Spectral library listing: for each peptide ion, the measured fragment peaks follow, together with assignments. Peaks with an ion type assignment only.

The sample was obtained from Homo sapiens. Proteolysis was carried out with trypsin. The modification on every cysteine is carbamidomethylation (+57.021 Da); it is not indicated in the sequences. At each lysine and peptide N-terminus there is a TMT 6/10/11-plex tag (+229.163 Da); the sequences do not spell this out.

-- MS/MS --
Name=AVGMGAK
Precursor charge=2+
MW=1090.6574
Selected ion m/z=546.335
Peak m/z,Abund,assignment
230.170,100,tag ion
273.212,23,a1
301.208,50,b1
372.283,7,a2
376.275,22,y1
400.275,7,b2
457.298,10,b3
504.332,22,y3
588.335,9,b4
635.375,6,y4
645.356,5,b5
692.397,29,y5
791.462,19,y6
Confidence: almost certain

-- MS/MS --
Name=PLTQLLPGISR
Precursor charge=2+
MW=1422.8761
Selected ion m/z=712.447
Peak m/z,Abund,assignment
112.087,5,immonium R-NH3
155.081,15,internal PG
158.093,9,y1-NH3
175.119,45,y1
230.170,100,tag ion
268.165,9,internal LPG
412.314,17,a2
440.310,11,b2
529.310,25,y5
541.353,9,b3
642.395,9,y6
669.416,34,b4
755.476,10,y7
782.496,41,b5
883.533,7,y8
895.583,24,b6
984.581,10,y9
Confidence: almost certain

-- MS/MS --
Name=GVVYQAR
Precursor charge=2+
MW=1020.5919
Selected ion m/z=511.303
Peak m/z,Abund,assignment
101.071,22,immonium Q
112.087,15,immonium R-NH3
136.076,68,immonium Y
158.092,32,y1-NH3
175.119,83,y1
229.130,19,y2-NH3
230.170,45,tag ion
246.156,9,y2
287.192,23,b1
292.129,15,internal YQ
357.189,7,y3-NH3
358.265,23,a2
374.214,6,y3
386.260,56,b2
457.334,14,a3
485.329,100,b3
520.249,8,y4-NH3
537.277,11,y4
620.397,13,a4
636.345,13,y5
648.392,54,b4
735.418,6,y6
748.455,12,a5
776.451,29,b5
Confidence: almost certain

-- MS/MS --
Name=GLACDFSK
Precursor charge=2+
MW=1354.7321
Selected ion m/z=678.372
Peak m/z,Abund,assignment
230.170,100,tag ion
287.193,27,b1
372.280,7,a2
376.278,10,y1
400.276,12,b2
463.311,8,y2
471.311,11,b3
610.379,11,y3
746.374,30,b5
956.477,10,y6
Confidence: almost certain

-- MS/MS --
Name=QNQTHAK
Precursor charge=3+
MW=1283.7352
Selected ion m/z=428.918
Peak m/z,Abund,assignment
101.071,7,immonium Q
110.072,100,immonium H
181.108,3,internal HA-CO
209.103,5,internal HA
211.119,3,internal TH-CO
230.170,32,tag ion
239.114,3,internal TH
330.234,6,a1
358.229,27,b1
376.276,41,y1
444.277,6,a2
447.313,88,y2
455.244,4,b6++
472.272,31,b2
572.335,14,a3
584.372,31,y3
600.330,31,b3
673.382,10,a4
683.367,10,b4-H2O
685.419,5,y4
701.377,18,b4
Confidence: almost certain

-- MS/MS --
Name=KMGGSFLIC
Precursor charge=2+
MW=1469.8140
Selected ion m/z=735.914
Peak m/z,Abund,assignment
120.081,17,immonium F
133.043,15,immonium C(cam)
179.049,100,y1
230.171,26,tag ion
292.133,21,y2
416.758,4,b4++
460.276,35,b5++
524.806,3,b6-H2O++
533.810,59,b6++
587.428,17,b1
590.355,17,b7++
718.470,3,b2
832.508,3,b4
901.541,3,b5-H2O
919.544,32,b5
1038.618,32,a6
1048.608,6,b6-H2O
1066.613,40,b6
1151.695,16,a7
1179.694,17,b7
Confidence: almost certain